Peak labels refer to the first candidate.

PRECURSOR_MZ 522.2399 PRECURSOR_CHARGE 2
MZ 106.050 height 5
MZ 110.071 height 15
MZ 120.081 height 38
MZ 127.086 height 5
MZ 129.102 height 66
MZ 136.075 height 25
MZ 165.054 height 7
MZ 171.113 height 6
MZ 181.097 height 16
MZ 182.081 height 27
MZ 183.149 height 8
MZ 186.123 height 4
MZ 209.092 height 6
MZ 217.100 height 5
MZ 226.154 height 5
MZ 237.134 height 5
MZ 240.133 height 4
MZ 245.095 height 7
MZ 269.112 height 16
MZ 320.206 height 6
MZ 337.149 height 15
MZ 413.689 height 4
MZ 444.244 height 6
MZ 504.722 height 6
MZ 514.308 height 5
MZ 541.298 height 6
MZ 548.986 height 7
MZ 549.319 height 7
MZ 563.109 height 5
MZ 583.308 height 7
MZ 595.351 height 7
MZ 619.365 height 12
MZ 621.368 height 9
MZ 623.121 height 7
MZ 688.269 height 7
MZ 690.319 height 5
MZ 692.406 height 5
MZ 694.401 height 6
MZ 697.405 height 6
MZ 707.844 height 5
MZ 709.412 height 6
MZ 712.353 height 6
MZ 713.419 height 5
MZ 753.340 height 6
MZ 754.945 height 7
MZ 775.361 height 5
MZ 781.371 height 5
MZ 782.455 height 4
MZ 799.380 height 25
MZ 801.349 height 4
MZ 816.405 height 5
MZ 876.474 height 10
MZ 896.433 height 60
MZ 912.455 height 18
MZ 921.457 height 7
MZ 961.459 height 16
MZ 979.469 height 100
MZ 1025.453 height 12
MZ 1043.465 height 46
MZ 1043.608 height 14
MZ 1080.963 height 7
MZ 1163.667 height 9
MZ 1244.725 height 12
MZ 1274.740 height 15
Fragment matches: y8 896.433, prec 1043.465, y1 182.081, y7 799.380, Y immonium 136.075, y2 269.112, b2-CH4SO 181.097, b2 245.095, y5 583.308, y6 712.353, internal SEKV 444.244, internal PSEKV 541.298, b7 775.361, a2 217.100, y7-H2O 781.371
Candidate sequences:
1) M[+15.9949]PSEKVSSY - 0.99
Precursor mass error: +1.1 ppm
Matched intensity: 32%
Backbone bonds with an ion: 6 of 8
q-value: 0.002
Protein match: Zinc finger protein 82 homolog (ZFP82, Q8N141)
Residues: 143-151

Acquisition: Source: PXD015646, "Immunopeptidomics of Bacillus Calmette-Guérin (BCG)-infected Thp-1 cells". Sample details: organism: Homo sapiens infected with Mycobacterium bovis BCG; strain: THP-1; material: macrophage-like cells (PMA-differentiated); treatment: infection with BCG-GFP; extract: HLA class I-bound peptides (W6/32 immunoprecipitation); fraction: pooled even HPLC fractions. Enzyme: none (no digestion step). Spectra from Orbitrap Fusion Lumos.